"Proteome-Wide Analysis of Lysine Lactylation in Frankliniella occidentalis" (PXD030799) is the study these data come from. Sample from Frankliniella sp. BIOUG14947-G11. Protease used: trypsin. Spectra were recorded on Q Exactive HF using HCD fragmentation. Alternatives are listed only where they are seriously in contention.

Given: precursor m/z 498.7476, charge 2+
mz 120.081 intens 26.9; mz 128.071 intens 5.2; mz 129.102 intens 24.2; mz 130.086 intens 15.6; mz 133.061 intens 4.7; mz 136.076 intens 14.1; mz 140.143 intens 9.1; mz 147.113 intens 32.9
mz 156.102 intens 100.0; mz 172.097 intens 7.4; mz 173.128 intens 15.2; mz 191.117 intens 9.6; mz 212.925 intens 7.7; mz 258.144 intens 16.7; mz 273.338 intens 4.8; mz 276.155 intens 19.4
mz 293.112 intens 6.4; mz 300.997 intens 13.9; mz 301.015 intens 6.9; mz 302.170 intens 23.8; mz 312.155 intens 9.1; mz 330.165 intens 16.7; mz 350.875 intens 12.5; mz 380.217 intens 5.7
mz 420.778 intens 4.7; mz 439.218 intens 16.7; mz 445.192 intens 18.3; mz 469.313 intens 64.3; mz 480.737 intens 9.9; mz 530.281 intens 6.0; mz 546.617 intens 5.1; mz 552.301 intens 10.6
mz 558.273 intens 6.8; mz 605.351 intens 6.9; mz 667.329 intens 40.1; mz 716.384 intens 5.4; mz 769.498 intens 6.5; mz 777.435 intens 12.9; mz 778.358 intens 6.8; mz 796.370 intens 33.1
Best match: K(+72.02)EDLYEK - 90%
Modified residues: lactylation on K1
Elemental formula: C44H69N9O17
Precursor mass error: -0.5 ppm
Backbone bonds with an ion: 6 of 6
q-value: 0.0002
From protein: Translation elongation factor 2 (LOC113213389, A0A6J1T4J1)
Residues: 425-431
Observed mass: 995.481 Da
Residues the ladder does not order: none
Matched peaks:
mz 120.081 intens 26.9 (?); mz 128.071 intens 5.2 (?); mz 129.102 intens 24.2 (y1-H2O); mz 130.086 intens 15.6 (y1-NH3); mz 133.061 intens 4.7 (?); mz 136.076 intens 14.1 (Y immonium); mz 140.143 intens 9.1 (?); mz 147.113 intens 32.9 (y1)
mz 156.102 intens 100.0 (?); mz 172.097 intens 7.4 (?); mz 173.128 intens 15.2 (a1); mz 191.117 intens 9.6 (?); mz 212.925 intens 7.7 (?); mz 258.144 intens 16.7 (y2-H2O); mz 273.338 intens 4.8 (?); mz 276.155 intens 19.4 (y2)
mz 293.112 intens 6.4 (int(YE)); mz 300.997 intens 13.9 (?); mz 301.015 intens 6.9 (?); mz 302.170 intens 23.8 (a2); mz 312.155 intens 9.1 (b2-H2O); mz 330.165 intens 16.7 (b2); mz 350.875 intens 12.5 (?); mz 380.217 intens 5.7 (?)
mz 420.778 intens 4.7 (?); mz 439.218 intens 16.7 (y3); mz 445.192 intens 18.3 (b3); mz 469.313 intens 64.3 (?); mz 480.737 intens 9.9 (?); mz 530.281 intens 6.0 (a4); mz 546.617 intens 5.1 (?); mz 552.301 intens 10.6 (y4)
mz 558.273 intens 6.8 (b4); mz 605.351 intens 6.9 (?); mz 667.329 intens 40.1 (y5); mz 716.384 intens 5.4 (?); mz 769.498 intens 6.5 (?); mz 777.435 intens 12.9 (?); mz 778.358 intens 6.8 (y6-H2O); mz 796.370 intens 33.1 (y6)